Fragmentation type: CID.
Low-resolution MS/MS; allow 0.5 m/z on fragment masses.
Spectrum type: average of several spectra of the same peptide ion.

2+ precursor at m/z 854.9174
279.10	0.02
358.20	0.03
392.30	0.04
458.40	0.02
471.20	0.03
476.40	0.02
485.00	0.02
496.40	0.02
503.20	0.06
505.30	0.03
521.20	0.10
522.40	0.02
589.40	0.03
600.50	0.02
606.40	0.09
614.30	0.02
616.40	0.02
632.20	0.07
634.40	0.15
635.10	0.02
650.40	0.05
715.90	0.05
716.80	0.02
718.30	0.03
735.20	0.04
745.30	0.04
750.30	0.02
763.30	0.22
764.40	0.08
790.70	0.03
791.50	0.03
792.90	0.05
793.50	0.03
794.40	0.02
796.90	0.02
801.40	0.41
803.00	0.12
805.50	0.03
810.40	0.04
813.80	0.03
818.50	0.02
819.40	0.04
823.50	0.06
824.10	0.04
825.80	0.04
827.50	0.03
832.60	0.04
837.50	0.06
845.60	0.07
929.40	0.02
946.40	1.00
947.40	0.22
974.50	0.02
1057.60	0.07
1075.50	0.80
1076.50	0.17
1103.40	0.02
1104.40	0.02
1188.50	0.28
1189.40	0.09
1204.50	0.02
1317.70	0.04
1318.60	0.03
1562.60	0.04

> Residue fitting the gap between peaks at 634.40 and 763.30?
Difference 128.90, in line with glutamate (E) (residue mass 129.04).

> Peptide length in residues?
The peptide is 15 residues long.

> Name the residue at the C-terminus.
Lysine [K].

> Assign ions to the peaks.
279.10: b2, 392.30: b3, 503.20: b4-H2O, 505.30: y5, 521.20: b4, 589.40: y6-NH3, 606.40: y6, 616.40: b5-H2O, 634.40: b5, 715.90: y13++, 718.30: y7-NH3, 745.30: b6-H2O, 763.30: b6, 764.40: b6 isotope, 929.40: y9-NH3, 946.40: y9, 947.40: y9 isotope, 974.50: b8, 1057.60: y10-H2O, 1075.50: y10, 1076.50: y10 isotope, 1103.40: b9, 1188.50: y11, 1189.40: y11 isotope, 1204.50: b10, 1317.70: y12, 1318.60: y12 isotope, 1562.60: b14

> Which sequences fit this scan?
YDLEIEPNETGSTLK 99%